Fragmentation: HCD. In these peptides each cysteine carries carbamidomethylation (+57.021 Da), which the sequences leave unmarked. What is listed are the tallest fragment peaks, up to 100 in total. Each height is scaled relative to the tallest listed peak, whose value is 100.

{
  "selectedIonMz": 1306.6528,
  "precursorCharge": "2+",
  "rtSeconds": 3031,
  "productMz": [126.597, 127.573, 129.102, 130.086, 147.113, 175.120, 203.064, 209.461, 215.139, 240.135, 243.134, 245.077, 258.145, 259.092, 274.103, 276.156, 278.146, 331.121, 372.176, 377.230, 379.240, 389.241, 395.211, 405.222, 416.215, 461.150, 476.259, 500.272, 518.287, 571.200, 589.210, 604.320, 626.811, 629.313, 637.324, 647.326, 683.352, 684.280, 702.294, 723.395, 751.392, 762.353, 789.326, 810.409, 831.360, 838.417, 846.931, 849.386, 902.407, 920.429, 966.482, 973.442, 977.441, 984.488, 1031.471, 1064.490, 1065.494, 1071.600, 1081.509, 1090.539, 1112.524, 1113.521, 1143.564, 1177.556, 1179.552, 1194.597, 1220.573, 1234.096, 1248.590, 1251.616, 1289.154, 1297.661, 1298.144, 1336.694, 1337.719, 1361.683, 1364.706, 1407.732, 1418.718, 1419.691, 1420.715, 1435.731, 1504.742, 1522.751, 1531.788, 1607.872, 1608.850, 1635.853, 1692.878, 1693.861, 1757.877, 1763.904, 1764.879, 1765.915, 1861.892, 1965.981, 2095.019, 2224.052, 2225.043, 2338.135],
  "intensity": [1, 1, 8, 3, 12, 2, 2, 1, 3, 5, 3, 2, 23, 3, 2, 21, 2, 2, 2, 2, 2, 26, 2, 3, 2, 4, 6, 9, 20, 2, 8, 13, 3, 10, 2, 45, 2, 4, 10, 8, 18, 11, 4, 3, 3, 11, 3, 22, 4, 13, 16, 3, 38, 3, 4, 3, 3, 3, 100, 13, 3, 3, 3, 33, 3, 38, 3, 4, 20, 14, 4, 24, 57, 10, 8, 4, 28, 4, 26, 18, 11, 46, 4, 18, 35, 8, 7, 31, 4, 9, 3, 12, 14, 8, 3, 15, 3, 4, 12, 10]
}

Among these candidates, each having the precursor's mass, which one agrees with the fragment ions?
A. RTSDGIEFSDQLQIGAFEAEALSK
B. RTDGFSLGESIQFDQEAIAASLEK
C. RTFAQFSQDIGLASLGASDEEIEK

Choose C, RTFAQFSQDIGLASLGASDEEIEK. Count the b and y ions that match: 2 for A, 5 for B and 36 for C.

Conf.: 0.99
Assigned peaks: 147.113 [y1], 276.156 [y2], 389.241 [y3], 518.287 [y4], 647.326 [y5], 762.353 [y6], 849.386 [y7], 920.429 [y8], 977.441 [y9], 1090.539 [y10], 1177.556 [y11], 1248.590 [y12], 1361.683 [y13], 1418.718 [y14], 1531.788 [y15], 1861.892 [y18], 405.222 [b3], 476.259 [b4], 604.320 [b5], 751.392 [b6], 838.417 [b7], 966.482 [b8], 1081.509 [b9], 1194.597 [b10], 1251.616 [b11], 1364.706 [b12], 1435.731 [b13], 1522.751 [b14], 1635.853 [b15], 1692.878 [b16], 846.931 [b16^2], 1763.904 [b17], 1965.981 [b19], 2095.019 [b20], 2224.052 [b21], 1112.524 [b21^2], 129.102 [y1-H2O], 130.086 [y1-NH3], 258.145 [y2-H2O], 500.272 [y4-H2O], 629.313 [y5-H2O], 831.360 [y7-H2O], 902.407 [y8-H2O], 1757.877 [y17-NH3], 2338.135 [y22-NH3], 1064.490 [b9-NH3], 1504.742 [b14-H2O], 377.230 [a3], 723.395 [a6], 1407.732 [a13], 1297.661 [prec-H2O^2], 1298.144 [prec-NH3^2], 215.139 [int(EI-CO)], 243.134 [int(EI)], 245.077 [int(DE)], 259.092 [int(EE)], 274.103 [int(ASD)], 372.176 [int(EEI)], 461.150 [int(SDEE)], 1065.494 [b9-NH3 13C]